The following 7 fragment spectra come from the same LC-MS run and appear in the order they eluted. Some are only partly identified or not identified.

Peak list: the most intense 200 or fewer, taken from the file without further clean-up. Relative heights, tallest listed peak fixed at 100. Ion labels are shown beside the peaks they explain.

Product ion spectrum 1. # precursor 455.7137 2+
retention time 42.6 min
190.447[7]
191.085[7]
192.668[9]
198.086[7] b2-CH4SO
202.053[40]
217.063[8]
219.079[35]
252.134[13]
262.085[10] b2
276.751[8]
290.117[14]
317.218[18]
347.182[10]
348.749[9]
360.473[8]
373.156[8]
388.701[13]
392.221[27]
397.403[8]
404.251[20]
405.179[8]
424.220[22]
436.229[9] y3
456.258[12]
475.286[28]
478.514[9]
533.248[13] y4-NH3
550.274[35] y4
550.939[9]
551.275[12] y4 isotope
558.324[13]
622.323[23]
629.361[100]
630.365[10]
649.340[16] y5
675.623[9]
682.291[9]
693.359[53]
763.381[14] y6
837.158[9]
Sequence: M[+15.9949]NVNNFR
ID confidence: very likely
Apparently also in the isolation window: AM[+15.9949]AM[+15.9949]ASGLK [z=2] - b2 219.079, b3 290.117, y3 317.218, y4 404.251, y5 475.286, y6 622.323, y7 693.359

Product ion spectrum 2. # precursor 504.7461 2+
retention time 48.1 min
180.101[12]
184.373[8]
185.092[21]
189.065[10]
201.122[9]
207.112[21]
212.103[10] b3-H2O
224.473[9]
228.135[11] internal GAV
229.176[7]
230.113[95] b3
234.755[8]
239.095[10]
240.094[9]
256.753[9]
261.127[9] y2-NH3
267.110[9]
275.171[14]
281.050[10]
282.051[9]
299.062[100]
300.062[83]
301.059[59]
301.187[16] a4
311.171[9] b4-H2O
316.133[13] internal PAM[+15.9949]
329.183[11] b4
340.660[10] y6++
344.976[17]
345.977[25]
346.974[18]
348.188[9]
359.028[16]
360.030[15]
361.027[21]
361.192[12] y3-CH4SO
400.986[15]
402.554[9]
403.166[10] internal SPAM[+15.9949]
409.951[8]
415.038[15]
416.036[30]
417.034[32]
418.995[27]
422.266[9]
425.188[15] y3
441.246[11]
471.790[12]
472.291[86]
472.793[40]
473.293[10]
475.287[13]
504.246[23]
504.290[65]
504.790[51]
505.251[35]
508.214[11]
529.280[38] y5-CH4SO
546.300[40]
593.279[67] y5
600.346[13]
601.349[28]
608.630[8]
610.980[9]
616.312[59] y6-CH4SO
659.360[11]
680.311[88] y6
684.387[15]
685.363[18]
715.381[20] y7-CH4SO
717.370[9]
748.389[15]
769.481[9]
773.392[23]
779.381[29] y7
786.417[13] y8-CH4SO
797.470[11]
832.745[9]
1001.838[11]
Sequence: TGAVSPAM[+15.9949]MK
ID confidence: toss-up
Competing matches: TGAVSPAMM[+15.9949]K (long shot)
Localization is not certain.

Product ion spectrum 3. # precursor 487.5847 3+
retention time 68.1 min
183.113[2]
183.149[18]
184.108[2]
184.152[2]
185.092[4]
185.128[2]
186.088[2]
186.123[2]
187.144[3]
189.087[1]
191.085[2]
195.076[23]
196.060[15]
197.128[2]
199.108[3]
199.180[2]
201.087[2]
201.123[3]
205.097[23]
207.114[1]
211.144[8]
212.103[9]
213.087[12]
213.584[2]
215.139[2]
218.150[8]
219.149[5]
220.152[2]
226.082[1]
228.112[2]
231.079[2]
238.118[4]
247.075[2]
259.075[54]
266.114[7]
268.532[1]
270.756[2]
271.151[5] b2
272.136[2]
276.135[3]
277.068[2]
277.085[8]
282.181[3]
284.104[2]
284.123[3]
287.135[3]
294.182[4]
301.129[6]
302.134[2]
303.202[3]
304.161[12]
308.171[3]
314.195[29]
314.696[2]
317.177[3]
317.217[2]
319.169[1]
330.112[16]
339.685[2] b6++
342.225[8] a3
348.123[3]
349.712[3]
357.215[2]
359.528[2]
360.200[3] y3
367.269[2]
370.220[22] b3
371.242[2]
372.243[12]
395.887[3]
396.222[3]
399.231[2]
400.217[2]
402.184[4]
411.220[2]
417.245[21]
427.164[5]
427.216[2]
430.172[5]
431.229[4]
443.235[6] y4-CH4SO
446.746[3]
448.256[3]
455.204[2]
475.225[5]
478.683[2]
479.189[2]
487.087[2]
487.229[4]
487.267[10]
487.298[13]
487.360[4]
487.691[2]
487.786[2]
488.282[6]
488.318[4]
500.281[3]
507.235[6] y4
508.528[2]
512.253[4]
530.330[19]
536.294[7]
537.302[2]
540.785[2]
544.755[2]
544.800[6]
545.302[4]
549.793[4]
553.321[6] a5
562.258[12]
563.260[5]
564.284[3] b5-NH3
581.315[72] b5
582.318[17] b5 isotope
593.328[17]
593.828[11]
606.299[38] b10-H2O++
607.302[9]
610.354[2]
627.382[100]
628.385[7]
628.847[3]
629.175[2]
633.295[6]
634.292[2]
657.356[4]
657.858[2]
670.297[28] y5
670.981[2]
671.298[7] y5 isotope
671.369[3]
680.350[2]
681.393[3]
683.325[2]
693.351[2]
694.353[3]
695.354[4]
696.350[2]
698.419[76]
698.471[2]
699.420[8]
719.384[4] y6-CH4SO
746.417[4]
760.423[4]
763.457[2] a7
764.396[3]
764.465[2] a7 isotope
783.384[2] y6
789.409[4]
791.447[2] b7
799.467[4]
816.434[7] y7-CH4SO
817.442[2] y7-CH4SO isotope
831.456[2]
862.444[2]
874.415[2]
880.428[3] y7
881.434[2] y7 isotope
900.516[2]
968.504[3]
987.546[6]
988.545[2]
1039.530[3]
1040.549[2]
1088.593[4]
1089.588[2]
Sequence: RNVPNPIYM[+15.9949]QGR
ID confidence: near certain
Apparently also in the isolation window: EM[+15.9949]APLIER [z=2] - b2 277.085, y2 304.161, b3 348.123, y3 417.245, y4 530.330, y5 627.382, y6 698.419

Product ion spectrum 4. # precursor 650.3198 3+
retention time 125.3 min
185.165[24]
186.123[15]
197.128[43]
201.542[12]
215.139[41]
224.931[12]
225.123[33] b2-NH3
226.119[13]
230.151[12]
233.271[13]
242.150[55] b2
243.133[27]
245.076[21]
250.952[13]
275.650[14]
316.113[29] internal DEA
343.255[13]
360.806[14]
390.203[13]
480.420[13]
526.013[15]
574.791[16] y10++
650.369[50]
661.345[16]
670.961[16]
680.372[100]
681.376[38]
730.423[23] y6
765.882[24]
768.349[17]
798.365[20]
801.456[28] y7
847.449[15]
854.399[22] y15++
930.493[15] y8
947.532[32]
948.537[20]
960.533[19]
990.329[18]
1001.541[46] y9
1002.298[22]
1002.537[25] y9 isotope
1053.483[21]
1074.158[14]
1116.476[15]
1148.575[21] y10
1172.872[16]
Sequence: LQIDEAMM[+15.9949]AEAEALKNR
ID confidence: very likely

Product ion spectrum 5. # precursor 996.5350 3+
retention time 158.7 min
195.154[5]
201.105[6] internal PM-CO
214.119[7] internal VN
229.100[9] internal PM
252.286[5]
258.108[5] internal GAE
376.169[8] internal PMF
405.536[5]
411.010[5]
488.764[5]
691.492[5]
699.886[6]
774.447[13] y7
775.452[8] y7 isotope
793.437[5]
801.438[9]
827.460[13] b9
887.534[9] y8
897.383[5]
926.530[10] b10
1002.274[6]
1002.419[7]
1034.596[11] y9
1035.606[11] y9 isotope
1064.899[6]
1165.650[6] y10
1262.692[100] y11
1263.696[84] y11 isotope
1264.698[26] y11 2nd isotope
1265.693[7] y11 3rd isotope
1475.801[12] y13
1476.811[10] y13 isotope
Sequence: ATSGTKPAIVETGAEVNVPMFIQTGSIIR
ID confidence: very likely

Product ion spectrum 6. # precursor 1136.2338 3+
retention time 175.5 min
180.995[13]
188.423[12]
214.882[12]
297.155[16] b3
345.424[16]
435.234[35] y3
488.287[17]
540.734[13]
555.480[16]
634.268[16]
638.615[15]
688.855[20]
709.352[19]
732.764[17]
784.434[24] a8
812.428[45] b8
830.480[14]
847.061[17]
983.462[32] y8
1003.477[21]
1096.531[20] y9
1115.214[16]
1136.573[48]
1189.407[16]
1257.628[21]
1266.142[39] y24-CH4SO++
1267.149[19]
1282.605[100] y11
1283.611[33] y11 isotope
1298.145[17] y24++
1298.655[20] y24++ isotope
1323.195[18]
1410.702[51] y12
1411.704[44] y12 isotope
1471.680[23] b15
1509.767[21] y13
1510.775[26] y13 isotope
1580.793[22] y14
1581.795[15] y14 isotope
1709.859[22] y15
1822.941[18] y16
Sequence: [-17.0265]-QGKPSAFLPAM[+15.9949]ADTGLLEAVKGELTFNGEPYR
ID confidence: very likely

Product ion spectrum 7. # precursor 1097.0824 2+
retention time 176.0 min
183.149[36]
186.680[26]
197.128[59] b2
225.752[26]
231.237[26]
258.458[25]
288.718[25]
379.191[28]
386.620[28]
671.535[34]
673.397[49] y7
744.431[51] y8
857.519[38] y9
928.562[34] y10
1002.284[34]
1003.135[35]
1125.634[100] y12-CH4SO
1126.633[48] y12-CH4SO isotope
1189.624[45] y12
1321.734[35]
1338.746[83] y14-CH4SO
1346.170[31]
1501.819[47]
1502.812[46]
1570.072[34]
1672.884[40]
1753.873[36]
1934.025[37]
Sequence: VPLFGNYNVM[+15.9949]NALAATAAAIR
ID confidence: very likely

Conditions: The specimen is from Chlorobaculum tepidum TLS. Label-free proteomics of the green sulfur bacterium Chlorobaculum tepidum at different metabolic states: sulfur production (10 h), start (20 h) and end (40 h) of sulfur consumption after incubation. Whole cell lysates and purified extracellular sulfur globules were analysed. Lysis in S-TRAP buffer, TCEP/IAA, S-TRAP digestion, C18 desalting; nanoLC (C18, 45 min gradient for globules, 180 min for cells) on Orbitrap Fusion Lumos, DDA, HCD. The sample: material: whole cell lysate; time: 40 hours post incubation. Digestion: trypsin. Fragmentation by HCD.